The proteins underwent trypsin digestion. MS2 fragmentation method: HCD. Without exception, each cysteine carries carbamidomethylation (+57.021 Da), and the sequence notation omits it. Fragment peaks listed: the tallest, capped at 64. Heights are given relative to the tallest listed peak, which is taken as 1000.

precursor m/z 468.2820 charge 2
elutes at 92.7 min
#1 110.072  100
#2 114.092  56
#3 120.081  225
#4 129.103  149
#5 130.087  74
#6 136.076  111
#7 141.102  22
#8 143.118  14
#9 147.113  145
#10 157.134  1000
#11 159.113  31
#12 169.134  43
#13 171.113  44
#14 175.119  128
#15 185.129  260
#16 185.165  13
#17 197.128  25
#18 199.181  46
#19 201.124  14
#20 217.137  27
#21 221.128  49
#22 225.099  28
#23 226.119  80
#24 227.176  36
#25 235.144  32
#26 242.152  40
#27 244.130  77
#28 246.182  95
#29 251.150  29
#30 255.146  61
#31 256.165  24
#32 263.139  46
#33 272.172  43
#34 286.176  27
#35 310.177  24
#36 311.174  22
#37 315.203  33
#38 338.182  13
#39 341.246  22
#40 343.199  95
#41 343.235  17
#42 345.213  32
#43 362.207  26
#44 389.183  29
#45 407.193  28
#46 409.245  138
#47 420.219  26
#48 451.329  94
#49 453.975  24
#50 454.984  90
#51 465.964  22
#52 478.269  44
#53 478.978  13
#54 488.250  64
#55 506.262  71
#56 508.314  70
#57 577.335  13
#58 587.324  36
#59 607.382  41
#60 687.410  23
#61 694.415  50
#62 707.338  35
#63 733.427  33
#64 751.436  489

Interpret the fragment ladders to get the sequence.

Precursor m/z 468.2820, charge 2+, neutral mass 934.549 Da.

y ions read from the C-terminal end; the starting point is water plus a proton (19.018):
y1 147.113: +128.095 = K
y2 246.182: +99.069 = V
y3 409.245: +163.063 = Y
y4 508.314: +99.069 = V
y5 607.382: +99.068 = V
y6 694.415: +87.033 = S
y7 751.436: +57.021 = G
MH+ exceeds the last y ion by 184.12, corresponding to a gap, perhaps A + L/I

Series: b; read from: N-terminus; start: a proton (1.007):
b2 185.129: +184.122 = a gap, perhaps A + L/I
b3 242.152: +57.023 = G

Putting the steps together: <184.122>GSVVYVK. This is not a full sequence.

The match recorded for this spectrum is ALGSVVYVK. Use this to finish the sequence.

Gap 184.122 -> AL (184.121)
The whole peptide comes to 934.549 Da, against 934.549 measured.

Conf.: very high
Marked peaks:
ion	m/z
y(1)	147.113
y(2)	246.182
y(3)	409.245
y(4)	508.314
y(5)	607.382
y(6)	694.415
y(7)	751.436
b(2)	185.129
b(3)	242.152
y(1)-H2O	129.103
y(1)-NH3	130.087
y(7)-H2O	733.427
b(4)-H2O	311.174
a(2)	157.134
internal-LG-CO	143.118
internal-LG	171.113
internal-GSV-H2O	226.119
internal-VY-CO	235.144
internal-GSV	244.130
internal-VY	263.139
internal-SVV	286.176
internal-GSVV	343.199
internal-VVY	362.207
Y immonium	136.076